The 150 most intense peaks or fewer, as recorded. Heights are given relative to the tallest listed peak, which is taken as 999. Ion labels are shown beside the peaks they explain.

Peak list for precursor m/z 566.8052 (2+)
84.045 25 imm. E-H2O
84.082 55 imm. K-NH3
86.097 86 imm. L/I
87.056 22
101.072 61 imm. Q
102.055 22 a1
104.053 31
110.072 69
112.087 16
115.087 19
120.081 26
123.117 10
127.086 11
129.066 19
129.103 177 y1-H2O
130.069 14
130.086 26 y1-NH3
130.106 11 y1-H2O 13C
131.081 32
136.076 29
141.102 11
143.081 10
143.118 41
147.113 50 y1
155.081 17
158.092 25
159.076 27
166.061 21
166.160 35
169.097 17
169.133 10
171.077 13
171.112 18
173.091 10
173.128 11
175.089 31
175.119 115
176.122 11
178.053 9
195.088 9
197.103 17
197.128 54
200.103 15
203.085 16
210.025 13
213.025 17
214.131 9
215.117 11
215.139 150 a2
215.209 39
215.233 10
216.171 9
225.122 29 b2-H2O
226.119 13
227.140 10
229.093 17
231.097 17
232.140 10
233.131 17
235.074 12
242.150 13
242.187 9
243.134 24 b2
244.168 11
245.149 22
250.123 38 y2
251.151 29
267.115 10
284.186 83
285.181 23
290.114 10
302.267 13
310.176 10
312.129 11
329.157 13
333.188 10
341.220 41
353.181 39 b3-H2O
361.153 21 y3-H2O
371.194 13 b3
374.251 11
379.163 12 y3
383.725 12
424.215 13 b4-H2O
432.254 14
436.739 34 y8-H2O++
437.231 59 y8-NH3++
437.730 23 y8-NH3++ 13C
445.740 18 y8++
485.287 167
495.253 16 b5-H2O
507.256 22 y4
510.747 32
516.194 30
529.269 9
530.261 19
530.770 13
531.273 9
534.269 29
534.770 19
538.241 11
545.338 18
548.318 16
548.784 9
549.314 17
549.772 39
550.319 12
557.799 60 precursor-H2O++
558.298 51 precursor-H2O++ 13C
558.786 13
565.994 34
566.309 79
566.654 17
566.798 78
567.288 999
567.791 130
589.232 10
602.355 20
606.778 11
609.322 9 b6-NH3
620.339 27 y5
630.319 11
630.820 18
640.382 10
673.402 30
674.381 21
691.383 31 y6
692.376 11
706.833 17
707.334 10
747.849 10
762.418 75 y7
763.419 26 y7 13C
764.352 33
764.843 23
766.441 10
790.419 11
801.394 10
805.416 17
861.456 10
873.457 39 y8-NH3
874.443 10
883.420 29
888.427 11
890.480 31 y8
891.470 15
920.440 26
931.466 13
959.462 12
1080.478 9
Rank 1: EIQAALKECK
Probability correct: 0.99
Not ruled out: nothing close
Modifications: none | Elemental formula: C48H85N13O16S | Calculated monoisotopic mass: 1131.5958 Da | Mass error: +0.0 ppm | Share of listed intensity explained: 28% | Bond coverage: 8 of 9 | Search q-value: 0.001 | Source protein: Phosphoglycerate kinase (Esi_0151_0005, D8LFP9) | Location: 350-359 | Protein's organism: Ectocarpus siliculosus | Order not shown by the fragments: E1-I2

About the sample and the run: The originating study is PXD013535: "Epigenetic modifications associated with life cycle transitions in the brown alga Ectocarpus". The sample comes from Ectocarpus siliculosus. Sample details: strain: Ec32; material: histones from isolated nuclei; extract: acid-extracted histones, SDS-PAGE gel band, protease digest. Digestion was done with trypsin. Acquired on Q Exactive HF-X with HCD.